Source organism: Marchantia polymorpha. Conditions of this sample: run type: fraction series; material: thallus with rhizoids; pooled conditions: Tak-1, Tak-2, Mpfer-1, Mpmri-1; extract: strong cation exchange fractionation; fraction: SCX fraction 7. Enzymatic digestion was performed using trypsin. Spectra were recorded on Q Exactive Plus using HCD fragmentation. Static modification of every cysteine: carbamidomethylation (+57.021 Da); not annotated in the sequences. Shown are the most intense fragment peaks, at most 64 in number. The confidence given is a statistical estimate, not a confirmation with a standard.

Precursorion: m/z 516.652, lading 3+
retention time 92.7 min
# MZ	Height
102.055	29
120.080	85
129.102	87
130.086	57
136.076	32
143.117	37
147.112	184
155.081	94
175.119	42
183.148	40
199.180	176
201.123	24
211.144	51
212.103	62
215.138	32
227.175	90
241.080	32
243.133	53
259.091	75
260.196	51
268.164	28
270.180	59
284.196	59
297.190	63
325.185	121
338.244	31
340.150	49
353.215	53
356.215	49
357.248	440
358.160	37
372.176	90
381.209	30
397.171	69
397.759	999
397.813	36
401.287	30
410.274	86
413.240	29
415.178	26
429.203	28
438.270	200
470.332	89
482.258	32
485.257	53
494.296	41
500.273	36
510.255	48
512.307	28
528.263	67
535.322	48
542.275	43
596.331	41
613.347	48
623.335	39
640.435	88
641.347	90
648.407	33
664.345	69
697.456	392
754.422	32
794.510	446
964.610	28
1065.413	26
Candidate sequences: {"LLEEVGLPGGLLPLK": "99%"}
Mods: none | Formula: C73H126N16O20 | Monoisotopic mass: 1546.9334 Da | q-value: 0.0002 | Observed mass: 1546.934 Da
Ion assignments: 147.11 is y1, 260.20 is y2, 357.25 is y3, 470.33 is y4, 640.44 is y6, 697.46 is y7, 794.51 is y8, 397.76 is y8²⁺, 964.61 is y10, 227.18 is b2, 356.22 is b3, 485.26 is b4, 641.35 is b6, 754.42 is b7, 129.10 is y1-H2O, 130.09 is y1-NH3, 623.34 is b6-H2O, 199.18 is a2, 155.08 is int(PG), 183.15 is int(LP-CO), 211.14 is int(LP), 212.10 is int(PGG), 215.14 is int(LE-CO), 241.08 is int(EE-H2O), 243.13 is int(LE), 259.09 is int(EE), 268.16 is int(GLP), 270.18 is int(VGL), 284.20 is int(GLL), 325.19 is int(GLPG), 340.15 is int(EEV-H2O), 358.16 is int(EEV), 372.18 is int(LEE), 415.18 is int(EEVG), 438.27 is int(PGGLL), 535.32 is int(PGGLLP), 102.06 is imm. E